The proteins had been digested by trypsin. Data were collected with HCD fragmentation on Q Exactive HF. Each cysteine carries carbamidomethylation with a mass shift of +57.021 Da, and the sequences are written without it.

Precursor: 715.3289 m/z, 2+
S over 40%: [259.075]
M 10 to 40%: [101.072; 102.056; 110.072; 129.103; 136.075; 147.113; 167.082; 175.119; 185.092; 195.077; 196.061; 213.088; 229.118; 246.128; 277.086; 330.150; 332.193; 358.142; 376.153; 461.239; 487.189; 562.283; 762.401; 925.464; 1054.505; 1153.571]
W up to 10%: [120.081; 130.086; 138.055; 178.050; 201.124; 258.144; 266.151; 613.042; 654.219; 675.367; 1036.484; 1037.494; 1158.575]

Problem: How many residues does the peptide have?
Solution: Peptide length = 12 residues.

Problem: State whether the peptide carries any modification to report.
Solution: Yes: oxidation on M2.

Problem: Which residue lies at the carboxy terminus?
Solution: The residue is lysine (K).

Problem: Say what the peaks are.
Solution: {"y1": 147.113, "y3": 332.193, "y4": 461.239, "y5": 562.283, "y6": 675.367, "y7": 762.401, "y8": 925.464, "y9": 1054.505, "y10": 1153.571, "b2": 277.086, "b3": 376.153, "y1-18": 129.103, "y1-17": 130.086, "y2-17": 258.144, "y9-18": 1036.484, "b2-64": 213.088, "b2-18": 259.075, "b3-18": 358.142, "b4-18": 487.189, "a1": 102.056, "internal SL": 201.124, "internal VE": 229.118, "imm. Q": 101.072, "imm. Y": 136.075, "y9-18 M+1": 1037.494}

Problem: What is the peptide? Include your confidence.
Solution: EM[Oxidation]VEYSLTEGQK
Confidence: 99%

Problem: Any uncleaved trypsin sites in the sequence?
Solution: Count: 0.

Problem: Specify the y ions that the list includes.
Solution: y1, y3, y4, y5, y6, y7, y8, y9 and y10.

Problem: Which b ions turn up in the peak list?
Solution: b2 and b3.